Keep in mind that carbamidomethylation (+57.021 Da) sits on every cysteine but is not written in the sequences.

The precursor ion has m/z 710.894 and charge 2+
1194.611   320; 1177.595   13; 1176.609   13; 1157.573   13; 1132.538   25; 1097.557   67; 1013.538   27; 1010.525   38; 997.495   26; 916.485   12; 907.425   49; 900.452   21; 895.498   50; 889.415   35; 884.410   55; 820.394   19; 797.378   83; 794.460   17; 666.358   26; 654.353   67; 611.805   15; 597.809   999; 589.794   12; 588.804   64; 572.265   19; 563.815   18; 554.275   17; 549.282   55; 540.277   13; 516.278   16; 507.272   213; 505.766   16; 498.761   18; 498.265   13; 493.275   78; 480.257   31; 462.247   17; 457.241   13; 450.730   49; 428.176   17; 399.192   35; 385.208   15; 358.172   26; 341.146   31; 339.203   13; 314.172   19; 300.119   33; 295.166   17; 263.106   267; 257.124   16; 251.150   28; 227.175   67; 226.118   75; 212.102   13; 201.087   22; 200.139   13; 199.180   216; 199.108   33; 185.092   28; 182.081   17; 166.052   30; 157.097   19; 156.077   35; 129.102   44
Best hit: LLPSDTKRSQIY, 0.99
Mods: none
Chemical formula: C63H105N17O20
Calculated monoisotopic mass: 1419.7722 Da
Intensity explained: 57%
Bond coverage: 8 of 11
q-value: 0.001
From protein: X-ray repair cross-complementing protein 6 (XRCC6, P12956)
Neutral mass: 1419.773 Da
Peak labels: 157.097 (int PS-CO), 182.081 (y1), 185.092 (int PS), 199.180 (a2), 227.175 (b2), 295.166 (y2), 300.119 (int PSD), 505.766 (y8++), 540.277 (y9-H2O++), 549.282 (y9++), 563.815 (b10++), 588.804 (y10-H2O++), 597.809 (y10++), 654.353 (y11++), 666.358 (y5), 895.498 (y7), 1010.525 (y8), 1097.557 (y9), 1176.609 (y10-H2O), 1194.611 (y10)

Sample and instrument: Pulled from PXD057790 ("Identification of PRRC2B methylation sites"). Sample species: Homo sapiens. Recorded for this sample: strain: HEK 293T; extract: chymotrypsin digest. Digested with chymotrypsin. Fragmentation: HCD; instrument: Q Exactive.